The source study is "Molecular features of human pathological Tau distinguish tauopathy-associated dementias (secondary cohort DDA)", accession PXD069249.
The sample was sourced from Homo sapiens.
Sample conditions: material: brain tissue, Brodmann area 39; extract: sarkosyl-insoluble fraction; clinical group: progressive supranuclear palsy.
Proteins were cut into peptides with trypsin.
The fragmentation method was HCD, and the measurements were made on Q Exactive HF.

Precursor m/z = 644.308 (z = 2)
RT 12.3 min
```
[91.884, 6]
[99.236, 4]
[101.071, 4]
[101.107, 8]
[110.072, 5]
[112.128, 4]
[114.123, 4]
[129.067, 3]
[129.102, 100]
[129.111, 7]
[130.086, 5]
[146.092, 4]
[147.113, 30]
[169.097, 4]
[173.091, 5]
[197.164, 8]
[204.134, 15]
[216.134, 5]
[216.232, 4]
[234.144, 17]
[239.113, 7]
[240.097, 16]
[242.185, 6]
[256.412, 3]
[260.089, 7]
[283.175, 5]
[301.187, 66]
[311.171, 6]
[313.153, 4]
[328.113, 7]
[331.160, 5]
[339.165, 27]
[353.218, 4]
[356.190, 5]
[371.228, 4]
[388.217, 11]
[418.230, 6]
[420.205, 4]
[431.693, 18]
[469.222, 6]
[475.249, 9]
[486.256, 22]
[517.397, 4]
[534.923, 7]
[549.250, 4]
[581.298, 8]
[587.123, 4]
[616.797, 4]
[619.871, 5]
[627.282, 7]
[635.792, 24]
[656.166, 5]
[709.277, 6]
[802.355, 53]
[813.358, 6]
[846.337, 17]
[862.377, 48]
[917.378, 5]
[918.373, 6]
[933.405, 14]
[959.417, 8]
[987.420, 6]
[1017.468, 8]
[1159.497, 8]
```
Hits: {"KLEDPDDSSPGK": "99%"}
Molecular formula: C53H86N14O23
Calculated monoisotopic mass: 1286.5990 Da
Intensity explained: 55%
Protein: Raftlin-2 (RFTN2, Q52LD8)
Taxon: Homo sapiens
Observed mass: 1286.601 Da
Fragment matches: 129.10 [y1-18]; 301.19 [y3]; 802.36 [y8]; 147.11 [y1]; 635.79 [precursor-17^2+]; 486.26 [b4]; 204.13 [y2]; 388.22 [y4]; 475.25 [y5]; 1159.50 [y11]; 101.11 [a1]; 328.11 [int(DPD)]; 918.37 [y9 isotope]; 813.36 [b7]; 469.22 [b4-17]; 242.19 [b2]; 987.42 [b9]; 917.38 [y9]; 130.09 [y1-17]; 283.18 [y3-18]; 353.22 [b3-18]; 371.23 [b3]